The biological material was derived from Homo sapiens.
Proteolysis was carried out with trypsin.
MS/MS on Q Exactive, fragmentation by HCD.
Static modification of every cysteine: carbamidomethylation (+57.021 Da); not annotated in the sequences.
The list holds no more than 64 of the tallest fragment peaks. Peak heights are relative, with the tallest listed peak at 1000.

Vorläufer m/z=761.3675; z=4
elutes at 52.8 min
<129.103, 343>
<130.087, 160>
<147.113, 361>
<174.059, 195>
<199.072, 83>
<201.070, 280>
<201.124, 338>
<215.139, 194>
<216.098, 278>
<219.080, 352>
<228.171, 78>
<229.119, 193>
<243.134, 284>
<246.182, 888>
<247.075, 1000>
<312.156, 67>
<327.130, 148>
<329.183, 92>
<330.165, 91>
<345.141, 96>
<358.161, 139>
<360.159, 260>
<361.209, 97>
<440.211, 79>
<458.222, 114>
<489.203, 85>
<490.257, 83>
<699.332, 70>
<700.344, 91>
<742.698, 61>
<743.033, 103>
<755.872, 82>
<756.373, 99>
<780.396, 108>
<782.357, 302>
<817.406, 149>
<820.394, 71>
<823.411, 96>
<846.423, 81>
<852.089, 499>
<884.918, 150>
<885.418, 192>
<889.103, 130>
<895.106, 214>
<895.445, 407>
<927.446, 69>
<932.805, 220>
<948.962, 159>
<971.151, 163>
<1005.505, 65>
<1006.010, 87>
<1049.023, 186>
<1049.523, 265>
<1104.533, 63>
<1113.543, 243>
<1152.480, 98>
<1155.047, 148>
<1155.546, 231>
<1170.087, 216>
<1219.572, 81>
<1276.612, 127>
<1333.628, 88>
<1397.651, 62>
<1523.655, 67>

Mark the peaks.
247.075 [b2] | 246.182 [y2] | 852.089 [y22^3] | 895.445 [y23^3 13C] | 147.113 [y1] | 219.080 [a2] | 129.103 [y1-H2O] | 201.124 [internal-SL] | 782.357 [y6] | 243.134 [internal-LE] | 216.098 [internal-SQ] | 1049.523 [y18^2 13C] | 360.159 [b3] | 1113.543 [y19^2] | 932.805 [y24^3] | 1170.087 [y20^2] | 895.106 [y23^3] | 215.139 [internal-LE-CO] | 229.119 [internal-DL] | 885.418 [y15^2 13C] | 1049.023 [y18^2] | 971.151 [y25^3] | 130.087 [y1-NH3] | 948.962 [y16^2] | 884.918 [y15^2] | 327.130 [internal-ESQ-H2O] | 358.161 [internal-DLE] | 458.222 [internal-LESQ] | 780.396 [y20^3] | 743.033 [y19^3 13C] | 756.373 [y13^2 13C] | 361.209 [y3] | 345.141 [internal-ESQ] | 823.411 [b14^2] | 329.183 [internal-SQI] | 330.165 [internal-LES] | 1333.628 [y23-NH3^2] | 1006.010 [y17^2 13C] | 489.203 [b4] | 490.257 [y4] | 755.872 [y13^2] | 228.171 [y2-H2O] | 820.394 [y14^2] | 699.332 [y12^2] | 312.156 [internal-LES-H2O] | 1005.505 [y17^2] | 1104.533 [y19-H2O^2] | 1397.651 [y12] | 742.698 [y19^3]

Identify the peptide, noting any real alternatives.
MDLESQIESLKEELGSLSRN[+0.9840]YEEDVK
Estimated confidence: high, 95%
Competing matches: none found

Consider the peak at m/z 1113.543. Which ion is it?
m/z 1113.543, ion y19^2, the last 19 residues (ESLKEELGSLSRNYEEDVK), charge 2+.